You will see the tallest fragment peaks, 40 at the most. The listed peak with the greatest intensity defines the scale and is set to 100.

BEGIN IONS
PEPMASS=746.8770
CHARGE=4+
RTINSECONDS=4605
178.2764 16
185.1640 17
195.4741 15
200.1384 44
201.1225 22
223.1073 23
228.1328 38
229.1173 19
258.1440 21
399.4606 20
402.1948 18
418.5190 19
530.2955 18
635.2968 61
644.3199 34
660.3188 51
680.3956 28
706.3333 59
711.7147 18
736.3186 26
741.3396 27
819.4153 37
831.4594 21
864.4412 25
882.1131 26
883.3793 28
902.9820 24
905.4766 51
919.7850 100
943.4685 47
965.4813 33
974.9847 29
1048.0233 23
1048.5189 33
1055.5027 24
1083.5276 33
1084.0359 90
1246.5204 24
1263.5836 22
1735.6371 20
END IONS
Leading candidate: (cam)-VANDNAPEHALRPGFLSTFALATDQGSK (prob. 35%)
Measured neutral mass: 2983.479 Da
Identified fragments: 200.1384 [a2] | 228.1328 [b2] | 402.1948 [y4-17] | 635.2968 [y6] | 706.3333 [y7] | 819.4153 [y8] | 919.7850 [y26^3] | 943.4685 [y27^3] | 965.4813 [b18-18^2] | 1048.0233 [b19^2] | 1048.5189 [b19^2 iso1] | 1083.5276 [b20^2]

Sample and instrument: The biological source of the sample is Homo sapiens. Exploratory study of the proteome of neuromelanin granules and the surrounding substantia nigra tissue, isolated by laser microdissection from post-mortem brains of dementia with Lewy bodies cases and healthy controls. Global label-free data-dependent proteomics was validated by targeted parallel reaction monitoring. Enzyme: trypsin. Instrument: Orbitrap Fusion Lumos; fragmentation: HCD.